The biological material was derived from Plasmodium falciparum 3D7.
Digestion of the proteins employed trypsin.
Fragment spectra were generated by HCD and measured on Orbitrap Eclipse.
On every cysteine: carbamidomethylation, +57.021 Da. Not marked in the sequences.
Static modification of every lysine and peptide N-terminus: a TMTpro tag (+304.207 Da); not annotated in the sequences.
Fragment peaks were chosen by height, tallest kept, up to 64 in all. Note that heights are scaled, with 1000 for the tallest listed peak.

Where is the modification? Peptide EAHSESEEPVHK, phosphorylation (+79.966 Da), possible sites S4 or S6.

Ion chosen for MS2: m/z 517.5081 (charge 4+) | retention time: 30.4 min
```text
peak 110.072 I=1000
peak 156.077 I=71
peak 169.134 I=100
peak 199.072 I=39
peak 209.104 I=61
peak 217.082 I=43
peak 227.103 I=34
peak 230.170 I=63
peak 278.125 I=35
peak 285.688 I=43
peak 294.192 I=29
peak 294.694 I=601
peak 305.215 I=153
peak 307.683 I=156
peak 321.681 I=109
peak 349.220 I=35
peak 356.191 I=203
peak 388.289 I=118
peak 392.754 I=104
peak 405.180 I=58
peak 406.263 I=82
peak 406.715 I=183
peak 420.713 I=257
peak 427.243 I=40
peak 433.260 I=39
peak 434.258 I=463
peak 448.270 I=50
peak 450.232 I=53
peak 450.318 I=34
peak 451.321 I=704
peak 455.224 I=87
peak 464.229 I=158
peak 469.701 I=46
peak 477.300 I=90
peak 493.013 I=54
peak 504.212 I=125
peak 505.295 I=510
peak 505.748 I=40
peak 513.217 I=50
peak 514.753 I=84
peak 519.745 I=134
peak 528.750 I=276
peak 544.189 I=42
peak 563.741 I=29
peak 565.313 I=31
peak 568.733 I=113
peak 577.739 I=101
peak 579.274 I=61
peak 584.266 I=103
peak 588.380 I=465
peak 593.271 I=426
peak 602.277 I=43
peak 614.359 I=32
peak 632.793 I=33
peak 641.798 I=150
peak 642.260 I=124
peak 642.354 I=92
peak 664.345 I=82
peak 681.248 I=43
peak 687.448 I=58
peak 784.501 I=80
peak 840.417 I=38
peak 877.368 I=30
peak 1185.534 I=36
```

The modified residue is S4: EAHS(+79.97)ESEEPVHK. On the basis of b4++ at 405.180, b5++ at 469.701 and y7++ at 565.313, the site that fits is S4, not S6.

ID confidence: high, 99%
What each peak is: {"110.072": "immonium H", "199.072": "internal ES-H2O", "209.104": "internal AH", "217.082": "internal ES", "227.103": "internal EP", "294.694": "y2++", "305.215": "tag ion", "321.681": "b3++", "356.191": "b4-H3PO4++", "392.754": "y4++", "405.180": "b4++", "406.263": "a1", "420.713": "b5-H3PO4++", "434.258": "b1", "448.270": "y5-H2O++", "451.321": "y1", "464.229": "b6-H3PO4++", "469.701": "b5++", "477.300": "a2", "493.013": "prec-H3PO4++++", "504.212": "b6-H2O++", "505.295": "b2", "513.217": "b6++", "528.750": "b7-H3PO4++", "565.313": "y7++", "568.733": "b7-H2O++", "577.739": "b7++", "588.380": "y2", "593.271": "b8-H3PO4++", "614.359": "a3", "641.798": "b9-H3PO4++", "642.260": "b8++", "642.354": "b3", "664.345": "y9-H3PO4++", "687.448": "y3", "784.501": "y4", "840.417": "b5-H3PO4", "1185.534": "b8-H3PO4"}